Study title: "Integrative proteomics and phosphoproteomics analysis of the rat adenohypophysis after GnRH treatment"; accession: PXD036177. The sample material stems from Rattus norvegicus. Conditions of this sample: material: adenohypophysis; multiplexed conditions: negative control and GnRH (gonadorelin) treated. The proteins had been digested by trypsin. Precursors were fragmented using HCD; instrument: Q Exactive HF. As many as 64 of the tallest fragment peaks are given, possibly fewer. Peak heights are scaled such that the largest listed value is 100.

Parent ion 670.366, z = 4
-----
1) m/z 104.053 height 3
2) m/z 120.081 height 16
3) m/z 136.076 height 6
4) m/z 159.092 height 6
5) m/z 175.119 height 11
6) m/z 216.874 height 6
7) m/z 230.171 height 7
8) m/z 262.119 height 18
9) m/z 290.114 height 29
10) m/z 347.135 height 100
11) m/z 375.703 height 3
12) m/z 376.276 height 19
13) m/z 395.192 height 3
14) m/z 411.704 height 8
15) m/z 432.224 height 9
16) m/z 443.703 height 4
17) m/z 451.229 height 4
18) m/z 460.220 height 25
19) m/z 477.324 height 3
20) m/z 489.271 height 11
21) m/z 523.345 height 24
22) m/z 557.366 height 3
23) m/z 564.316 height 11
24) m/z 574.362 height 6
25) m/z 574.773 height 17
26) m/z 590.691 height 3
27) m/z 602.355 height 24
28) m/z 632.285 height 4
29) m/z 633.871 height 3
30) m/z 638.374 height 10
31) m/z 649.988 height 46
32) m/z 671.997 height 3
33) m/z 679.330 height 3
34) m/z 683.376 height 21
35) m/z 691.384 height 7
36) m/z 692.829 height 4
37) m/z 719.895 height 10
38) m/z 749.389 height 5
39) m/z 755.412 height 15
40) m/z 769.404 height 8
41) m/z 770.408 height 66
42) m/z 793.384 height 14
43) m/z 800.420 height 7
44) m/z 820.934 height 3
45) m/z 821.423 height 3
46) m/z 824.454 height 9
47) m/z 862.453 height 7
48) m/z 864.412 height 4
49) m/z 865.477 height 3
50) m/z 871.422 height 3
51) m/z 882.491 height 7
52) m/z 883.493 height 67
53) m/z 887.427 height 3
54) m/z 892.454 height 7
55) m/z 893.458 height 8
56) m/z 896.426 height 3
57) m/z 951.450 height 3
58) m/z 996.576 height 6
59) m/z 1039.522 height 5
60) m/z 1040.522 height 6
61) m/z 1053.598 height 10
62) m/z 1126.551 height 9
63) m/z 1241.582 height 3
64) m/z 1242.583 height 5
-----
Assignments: 523.345 = y2, 376.276 = y1, 120.081 = imm. F, 755.412 = b10^2, 638.374 = y3, 719.895 = b9^2, 824.454 = y4, 230.171 = whole tag, 862.453 = b12-H2O^2, 691.384 = b8^2, 159.092 = imm. W, 820.934 = b11^2, 104.053 = imm. M, 633.871 = b7^2
Candidate: (tmt)-K(tmt)FC(cam)TTGIDGAMTIWDFK(tmt) (firm, 99%)
Mods: a TMT 6/10/11-plex tag on the N-terminus, a TMT 6/10/11-plex tag on K1, carbamidomethylation on C3 and a TMT 6/10/11-plex tag on K17
Explained intensity: 18%
Cleavages seen: 9 of 16
Source protein: Actin-related protein 2/3 complex subunit 1A (Arpc1a, Q99PD4)
Location: 342-358
Protein's organism: Rattus norvegicus